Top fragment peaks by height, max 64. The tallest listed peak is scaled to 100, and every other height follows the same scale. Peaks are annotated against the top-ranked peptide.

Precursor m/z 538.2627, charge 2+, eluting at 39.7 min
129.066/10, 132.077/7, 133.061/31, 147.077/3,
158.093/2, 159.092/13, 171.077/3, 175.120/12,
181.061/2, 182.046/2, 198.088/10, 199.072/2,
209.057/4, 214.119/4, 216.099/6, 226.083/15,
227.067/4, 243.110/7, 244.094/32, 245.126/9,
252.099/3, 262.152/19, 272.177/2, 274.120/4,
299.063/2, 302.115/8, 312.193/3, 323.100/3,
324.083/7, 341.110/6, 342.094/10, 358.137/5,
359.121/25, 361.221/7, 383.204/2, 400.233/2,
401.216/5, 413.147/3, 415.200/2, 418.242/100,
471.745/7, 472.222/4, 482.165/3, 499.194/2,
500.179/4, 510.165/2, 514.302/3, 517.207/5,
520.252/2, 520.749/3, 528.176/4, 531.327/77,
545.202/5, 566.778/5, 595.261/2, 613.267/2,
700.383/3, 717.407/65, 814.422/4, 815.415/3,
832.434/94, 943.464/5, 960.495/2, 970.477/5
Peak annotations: y1-NH3 at 158.093, immonium W at 159.092, y1 at 175.120, a2 at 216.099, b2-H2O at 226.083, b2-NH3 at 227.067, b2 at 244.094, y2-NH3 at 245.126, y2 at 262.152, int(DW-CO) at 274.120, int(DW) at 302.115, b3-H2O at 341.110, b3-NH3 at 342.094, b3 at 359.121, y3 at 361.221, y4-H2O at 400.233, y4-NH3 at 401.216, int(DWL) at 415.200, y4 at 418.242, y8-H2O^2 at 471.745, int(DWLG) at 472.222, y5-NH3 at 514.302, a4 at 517.207, b4-NH3 at 528.176, y5 at 531.327, b4 at 545.202, y6-NH3 at 700.383, y6 at 717.407, y7-H2O at 814.422, y7-NH3 at 815.415, y7 at 832.434, y8-NH3 at 943.464, y8 at 960.495
Top candidate: N[+0.9840]QDWLGVSR
Confidence in the match: high, 95%
Other possibilities: NQ[+0.9840]DWLGVSR - very low, 5%
PTMs: deamidation on N1
Explained intensity: 79%
Protein: Melanocyte protein PMEL (PMEL, P40967)
Species: Homo sapiens
Precursor neutral mass: 1074.511 Da
Stretches of unproven order: none

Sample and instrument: Taxonomy: Homo sapiens. Enzyme used for proteolysis: trypsin. Fragmentation was done with HCD.